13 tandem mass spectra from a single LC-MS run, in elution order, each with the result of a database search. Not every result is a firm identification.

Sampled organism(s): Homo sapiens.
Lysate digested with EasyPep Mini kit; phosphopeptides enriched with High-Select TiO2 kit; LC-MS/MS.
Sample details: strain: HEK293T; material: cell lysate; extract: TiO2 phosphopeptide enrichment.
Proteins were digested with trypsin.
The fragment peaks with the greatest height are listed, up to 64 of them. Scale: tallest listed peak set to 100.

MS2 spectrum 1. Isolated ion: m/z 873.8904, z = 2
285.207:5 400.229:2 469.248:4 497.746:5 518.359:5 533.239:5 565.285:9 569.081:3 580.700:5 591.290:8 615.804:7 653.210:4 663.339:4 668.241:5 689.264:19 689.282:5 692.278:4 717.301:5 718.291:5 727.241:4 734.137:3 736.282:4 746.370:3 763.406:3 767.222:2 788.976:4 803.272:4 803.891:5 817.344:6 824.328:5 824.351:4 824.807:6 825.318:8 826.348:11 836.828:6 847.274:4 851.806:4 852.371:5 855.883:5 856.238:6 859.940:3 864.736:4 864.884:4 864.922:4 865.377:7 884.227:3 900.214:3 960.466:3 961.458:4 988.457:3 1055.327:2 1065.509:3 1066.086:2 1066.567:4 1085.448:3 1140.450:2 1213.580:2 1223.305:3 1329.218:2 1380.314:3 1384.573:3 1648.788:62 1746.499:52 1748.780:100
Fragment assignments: 565.285 (y5); 763.406 (y7); 497.746 (y10^2); 1065.509 (y11); 285.207 (b2); 400.229 (b3); 1384.573 (b13); 746.370 (y7-NH3); 469.248 (b4-H3PO4); 864.884 (prec-H2O^2); 865.377 (prec-NH3^2)
Assignment: KRDS[Phospho]DAGSSTPTTSTR, probability 0.80; alternatively KRDSDAGSS[Phospho]TPTTSTR, probability 0.05
Positional isomers that this scan does not fully resolve.
Protein's organism: Homo sapiens; Observed mass: 1745.766 Da

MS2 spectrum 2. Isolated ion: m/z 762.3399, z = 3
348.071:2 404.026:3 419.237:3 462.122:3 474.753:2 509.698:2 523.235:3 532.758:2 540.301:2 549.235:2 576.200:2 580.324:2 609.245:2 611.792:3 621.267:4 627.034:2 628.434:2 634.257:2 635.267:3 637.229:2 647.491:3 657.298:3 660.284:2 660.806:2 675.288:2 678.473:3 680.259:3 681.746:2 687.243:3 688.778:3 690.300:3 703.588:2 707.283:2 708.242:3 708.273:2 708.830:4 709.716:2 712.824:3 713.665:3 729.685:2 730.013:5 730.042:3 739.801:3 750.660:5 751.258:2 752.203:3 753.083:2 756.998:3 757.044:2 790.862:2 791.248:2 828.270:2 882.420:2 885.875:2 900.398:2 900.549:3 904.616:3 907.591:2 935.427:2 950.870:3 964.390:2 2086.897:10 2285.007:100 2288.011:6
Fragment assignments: 712.824 (y13^2); 707.283 (b6); 580.324 (y6-H3PO4); 660.284 (y6-H2O); 729.685 (prec-H3PO4^3); 2285.007 (prec); 730.013 (prec-H3PO4^3 M+1)
Assignment: T[Phospho]PGRQSPGPGHRSPDS[Phospho]GHVAK, probability 0.25; alternatively TPGRQS[Phospho]PGPGHRSPDS[Phospho]GHVAK, probability 0.20; alternatively T[Phospho]PGRQSPGPGHRS[Phospho]PDSGHVAK, probability 0.10; alternatively TPGRQS[Phospho]PGPGHRS[Phospho]PDSGHVAK, probability 0.05
Positional isomers that this scan does not fully resolve.
Observed mass: 2283.998 Da

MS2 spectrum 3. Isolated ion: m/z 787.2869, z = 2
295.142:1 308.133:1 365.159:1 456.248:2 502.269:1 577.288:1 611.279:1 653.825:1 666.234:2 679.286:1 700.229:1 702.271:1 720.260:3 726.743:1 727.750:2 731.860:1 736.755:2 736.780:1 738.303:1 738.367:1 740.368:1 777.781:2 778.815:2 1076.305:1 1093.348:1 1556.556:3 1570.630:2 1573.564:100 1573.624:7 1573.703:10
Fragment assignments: 720.260 (y5); 736.755 (y11^2); 611.279 (b6); 727.750 (y11-H2O^2); 308.133 (b3-H2O); 365.159 (b4-H2O); 738.303 (prec-H3PO4^2); 1573.564 (prec)
Assignment: THSGVEY[Phospho]SEY[Phospho]NK, probability 0.60; alternatively THSGVEY[Phospho]S[Phospho]EYNK, probability 0.20
Positional isomers that this scan does not fully resolve.
Observed mass: 1572.559 Da

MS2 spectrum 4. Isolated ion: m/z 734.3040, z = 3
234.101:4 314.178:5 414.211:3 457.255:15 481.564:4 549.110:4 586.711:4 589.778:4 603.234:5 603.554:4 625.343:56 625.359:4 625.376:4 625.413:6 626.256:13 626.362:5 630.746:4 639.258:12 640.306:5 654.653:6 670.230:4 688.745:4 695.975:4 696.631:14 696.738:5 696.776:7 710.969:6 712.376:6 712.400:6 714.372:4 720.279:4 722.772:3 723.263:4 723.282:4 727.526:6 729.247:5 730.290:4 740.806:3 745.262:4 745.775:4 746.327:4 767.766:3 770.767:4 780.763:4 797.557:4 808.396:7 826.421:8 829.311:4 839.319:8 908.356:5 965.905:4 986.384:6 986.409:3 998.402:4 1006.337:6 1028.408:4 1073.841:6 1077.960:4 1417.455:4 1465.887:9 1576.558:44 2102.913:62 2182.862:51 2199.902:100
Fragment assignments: 457.255 (y4); 625.343 (y6); 712.376 (y7); 826.421 (y8); 626.256 (b7); 745.262 (b15^2); 1576.558 (b16); 589.778 (y12-H2O^2); 998.402 (y20-NH3^2); 639.258 (b14-H3PO4^2)
Assignment: TSGGDHAPDS[Phospho]PSGENSPAPQGR, probability 0.30; alternatively TSGGDHAPDSPS[Phospho]GENSPAPQGR, probability 0.25
Positional isomers that this scan does not fully resolve.
Observed mass: 2199.890 Da

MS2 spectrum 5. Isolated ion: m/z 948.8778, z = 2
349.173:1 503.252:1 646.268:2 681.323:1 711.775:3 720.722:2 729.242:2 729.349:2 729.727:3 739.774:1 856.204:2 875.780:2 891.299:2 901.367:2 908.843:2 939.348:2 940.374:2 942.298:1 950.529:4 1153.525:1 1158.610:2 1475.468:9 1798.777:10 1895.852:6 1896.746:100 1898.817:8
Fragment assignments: 503.252 (y4); 729.349 (y6); 646.268 (b6); 942.298 (b8); 1153.525 (y10-H3PO4); 940.374 (prec-NH3^2); 1896.746 (prec)
Assignment: KAEDSDS[Phospho]EPEPEDNVR, probability 0.90
PTMs: phosphorylation on S7; Molecular formula: C72H114N21O37P; Theoretical neutral mass: 1895.7422 Da; Bonds covered: 4 of 15; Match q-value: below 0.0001; Protein's organism: Homo sapiens; Observed mass: 1895.741 Da

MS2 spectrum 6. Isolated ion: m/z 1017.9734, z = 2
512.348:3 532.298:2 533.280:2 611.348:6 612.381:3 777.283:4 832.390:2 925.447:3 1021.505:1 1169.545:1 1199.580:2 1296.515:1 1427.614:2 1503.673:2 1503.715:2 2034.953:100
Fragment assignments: 925.447 (y7); 1296.515 (y9); 611.348 (b6); 1503.673 (b12)
Assignment: ALQAQVQY[Phospho]QQQHEQQK, probability 0.90
PTMs: phosphorylation on Y8; Molecular formula: C83H132N27O31P; Theoretical neutral mass: 2033.9320 Da; Bonds covered: 4 of 15; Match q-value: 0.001; Protein's organism: Homo sapiens; Observed mass: 2033.932 Da

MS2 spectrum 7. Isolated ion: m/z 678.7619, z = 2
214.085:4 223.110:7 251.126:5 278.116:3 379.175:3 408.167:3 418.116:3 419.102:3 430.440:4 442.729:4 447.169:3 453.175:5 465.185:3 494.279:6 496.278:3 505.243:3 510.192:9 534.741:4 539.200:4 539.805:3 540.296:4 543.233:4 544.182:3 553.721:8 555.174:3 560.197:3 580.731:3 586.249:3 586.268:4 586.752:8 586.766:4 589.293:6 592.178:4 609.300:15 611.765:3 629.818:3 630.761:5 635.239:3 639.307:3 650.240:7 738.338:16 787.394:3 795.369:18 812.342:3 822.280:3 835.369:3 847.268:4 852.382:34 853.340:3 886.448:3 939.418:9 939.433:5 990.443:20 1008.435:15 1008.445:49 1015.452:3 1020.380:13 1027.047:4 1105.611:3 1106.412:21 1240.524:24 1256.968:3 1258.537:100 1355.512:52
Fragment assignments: 494.279 (y4); 609.300 (y5); 738.338 (y6); 795.369 (y7); 852.382 (y8); 939.418 (y9); 1106.412 (y10); 553.721 (y10^2); 635.239 (y11^2); 835.369 (y8-NH3); 1008.435 (y10-H3PO4); 586.249 (y11-H3PO4^2); 650.240 (b7-H3PO4); 822.280 (b9-H3PO4); 223.110 (a2)
Assignment: SYS[Phospho]SGGEDGYVR, probability 0.95; alternatively SYSS[Phospho]GGEDGYVR, probability 0.05
Positional isomers that this scan does not fully resolve.
PTMs: phosphorylation on S3; Molecular formula: C53H78N15O25P; Theoretical neutral mass: 1355.5031 Da; Bonds covered: 8 of 11; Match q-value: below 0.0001; Protein's organism: Homo sapiens; Observed mass: 1355.509 Da

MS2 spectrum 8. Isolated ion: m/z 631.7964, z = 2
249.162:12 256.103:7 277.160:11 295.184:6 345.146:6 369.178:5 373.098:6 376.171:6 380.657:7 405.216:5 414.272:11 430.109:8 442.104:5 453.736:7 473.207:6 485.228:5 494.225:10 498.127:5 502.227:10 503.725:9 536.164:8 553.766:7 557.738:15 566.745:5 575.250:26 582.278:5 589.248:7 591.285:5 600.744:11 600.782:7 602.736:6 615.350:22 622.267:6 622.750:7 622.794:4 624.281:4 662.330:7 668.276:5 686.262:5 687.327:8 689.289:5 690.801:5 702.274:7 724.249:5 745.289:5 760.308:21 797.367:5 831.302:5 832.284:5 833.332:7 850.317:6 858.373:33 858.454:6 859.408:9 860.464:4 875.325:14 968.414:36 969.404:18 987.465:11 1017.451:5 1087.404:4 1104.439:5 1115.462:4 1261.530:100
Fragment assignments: 414.272 (y4); 615.350 (y6); 858.373 (y7); 575.250 (y9^2); 277.160 (b2); 405.216 (b3); 968.414 (y8-H2O); 969.404 (y8-NH3); 566.745 (y9-NH3^2); 831.302 (b6-H2O); 832.284 (b6-NH3); 249.162 (a2); 622.794 (prec-H2O^2)
Assignment: LYQY[Phospho]SNPAVK, probability 0.99
PTMs: phosphorylation on Y4; Molecular formula: C55H84N13O19P; Theoretical neutral mass: 1261.5744 Da; Bonds covered: 5 of 9; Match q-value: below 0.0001; Protein's organism: Homo sapiens; Observed mass: 1261.578 Da

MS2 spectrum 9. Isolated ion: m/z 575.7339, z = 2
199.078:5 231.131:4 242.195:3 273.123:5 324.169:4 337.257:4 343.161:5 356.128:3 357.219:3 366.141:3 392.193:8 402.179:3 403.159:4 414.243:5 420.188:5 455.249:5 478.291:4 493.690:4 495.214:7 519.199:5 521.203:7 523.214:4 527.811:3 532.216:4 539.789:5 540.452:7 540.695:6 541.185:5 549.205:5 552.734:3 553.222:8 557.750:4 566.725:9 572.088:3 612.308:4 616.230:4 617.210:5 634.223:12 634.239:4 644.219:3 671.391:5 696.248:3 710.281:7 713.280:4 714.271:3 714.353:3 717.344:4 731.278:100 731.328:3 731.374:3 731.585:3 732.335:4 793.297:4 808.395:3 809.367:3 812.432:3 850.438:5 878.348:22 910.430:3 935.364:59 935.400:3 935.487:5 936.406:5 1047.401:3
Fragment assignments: 519.199 (y3); 634.223 (y4); 731.278 (y5); 366.141 (y5^2); 878.348 (y6); 935.364 (y7); 532.216 (y8^2); 273.123 (b3); 420.188 (b4); 523.214 (y8-H2O^2); 402.179 (b4-H2O); 403.159 (b4-NH3); 392.193 (a4); 566.725 (prec-H2O^2)
Assignment: SQGFPDTY[Phospho]R, probability 0.99
PTMs: phosphorylation on Y8; Molecular formula: C47H68N13O19P; Theoretical neutral mass: 1149.4492 Da; Bonds covered: 6 of 8; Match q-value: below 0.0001; Protein's organism: Homo sapiens; Observed mass: 1149.453 Da

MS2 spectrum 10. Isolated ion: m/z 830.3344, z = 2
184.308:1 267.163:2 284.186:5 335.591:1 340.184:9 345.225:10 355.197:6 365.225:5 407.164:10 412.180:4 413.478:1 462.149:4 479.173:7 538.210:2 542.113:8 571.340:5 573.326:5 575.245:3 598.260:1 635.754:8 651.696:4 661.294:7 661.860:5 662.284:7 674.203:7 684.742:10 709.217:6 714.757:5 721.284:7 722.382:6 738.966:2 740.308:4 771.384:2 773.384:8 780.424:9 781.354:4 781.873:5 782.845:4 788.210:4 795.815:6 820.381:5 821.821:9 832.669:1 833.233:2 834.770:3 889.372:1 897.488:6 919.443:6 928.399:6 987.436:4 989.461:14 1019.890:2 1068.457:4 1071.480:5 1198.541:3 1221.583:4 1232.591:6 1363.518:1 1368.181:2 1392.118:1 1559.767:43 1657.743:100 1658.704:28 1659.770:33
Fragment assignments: 1198.541 (y9); 721.284 (y10^2); 462.149 (b3); 833.233 (b5); 722.382 (y6-H2O); 781.354 (prec-H3PO4^2); 821.821 (prec-NH3^2)
Assignment: AFY[Phospho]QY[Phospho]SNLTQHK, probability 0.70; alternatively AFY[Phospho]QYSNLT[Phospho]QHK, probability 0.15
Positional isomers that this scan does not fully resolve.
Protein's organism: Homo sapiens; Observed mass: 1658.654 Da

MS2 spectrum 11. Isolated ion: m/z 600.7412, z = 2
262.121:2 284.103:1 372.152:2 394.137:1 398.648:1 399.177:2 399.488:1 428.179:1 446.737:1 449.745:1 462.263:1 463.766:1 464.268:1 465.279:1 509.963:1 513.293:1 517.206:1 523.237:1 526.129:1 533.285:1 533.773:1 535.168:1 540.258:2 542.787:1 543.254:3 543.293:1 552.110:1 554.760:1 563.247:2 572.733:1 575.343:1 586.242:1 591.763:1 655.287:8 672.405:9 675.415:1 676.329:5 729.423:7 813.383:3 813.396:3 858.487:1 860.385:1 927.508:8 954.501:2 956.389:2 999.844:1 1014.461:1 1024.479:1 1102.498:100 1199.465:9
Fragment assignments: 563.247 (y4); 676.329 (y5); 813.383 (y6); 523.237 (y8-H3PO4^2); 540.258 (b5-H3PO4); 655.287 (b6-H3PO4); 956.389 (b8-H3PO4)
Assignment: GS[Phospho]YHLDWDK, probability 0.90
PTMs: phosphorylation on S2; Molecular formula: C51H70N13O19P; Theoretical neutral mass: 1199.4649 Da; Bonds covered: 3 of 8; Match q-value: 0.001; Protein's organism: Homo sapiens; Observed mass: 1199.468 Da

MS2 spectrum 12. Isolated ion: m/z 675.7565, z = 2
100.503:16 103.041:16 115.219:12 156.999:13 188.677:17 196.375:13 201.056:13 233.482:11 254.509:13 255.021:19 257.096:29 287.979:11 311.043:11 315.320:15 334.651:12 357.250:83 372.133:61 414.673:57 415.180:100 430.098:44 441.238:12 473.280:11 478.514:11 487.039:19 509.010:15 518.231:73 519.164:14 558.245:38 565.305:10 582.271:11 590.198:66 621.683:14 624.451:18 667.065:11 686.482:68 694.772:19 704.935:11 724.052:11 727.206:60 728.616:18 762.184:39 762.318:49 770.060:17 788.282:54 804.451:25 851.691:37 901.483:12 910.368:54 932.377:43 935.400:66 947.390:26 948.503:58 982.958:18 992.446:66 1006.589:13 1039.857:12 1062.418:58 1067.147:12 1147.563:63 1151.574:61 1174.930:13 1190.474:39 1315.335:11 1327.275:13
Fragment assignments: 947.390 (y6); 1062.418 (y7); 1190.474 (y9); 590.198 (b5)
Assignment: C[Carbamidomethyl]GADWEEY[Phospho]IK, probability 0.90
PTMs: carbamidomethylation on C1 and phosphorylation on Y8; Molecular formula: C56H80N13O22PS; Theoretical neutral mass: 1349.4999 Da; Bonds covered: 4 of 9; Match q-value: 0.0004; Protein's organism: Homo sapiens; Observed mass: 1349.498 Da

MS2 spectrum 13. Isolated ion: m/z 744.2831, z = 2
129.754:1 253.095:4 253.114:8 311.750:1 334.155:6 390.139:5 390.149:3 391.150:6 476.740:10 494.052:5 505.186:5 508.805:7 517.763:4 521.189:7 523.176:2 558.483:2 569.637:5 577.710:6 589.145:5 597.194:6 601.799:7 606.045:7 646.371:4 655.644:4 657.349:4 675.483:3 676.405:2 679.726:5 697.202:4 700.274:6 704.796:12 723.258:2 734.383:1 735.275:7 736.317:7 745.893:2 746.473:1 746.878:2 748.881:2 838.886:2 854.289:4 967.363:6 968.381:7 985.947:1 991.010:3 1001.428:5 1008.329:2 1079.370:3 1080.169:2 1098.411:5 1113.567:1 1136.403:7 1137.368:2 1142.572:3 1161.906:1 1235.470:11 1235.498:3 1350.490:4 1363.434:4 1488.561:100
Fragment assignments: 390.139 (y2); 521.189 (y3); 1008.329 (y6); 1079.370 (y7); 1136.403 (y8); 1235.470 (y9); 1350.490 (y10); 253.095 (b2); 723.258 (b6); 854.289 (b7); 967.363 (b8); 1098.411 (b9); 334.155 (b3-H2O); 735.275 (prec-H2O^2)
Assignment: HDVGAY[Phospho]MLMY[Phospho]K, probability 0.99
PTMs: phosphorylation on Y6 and phosphorylation on Y10; Molecular formula: C60H92N14O22P2S2; Theoretical neutral mass: 1486.5427 Da; Bonds covered: 9 of 10; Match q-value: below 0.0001; Protein's organism: Homo sapiens; Observed mass: 1486.552 Da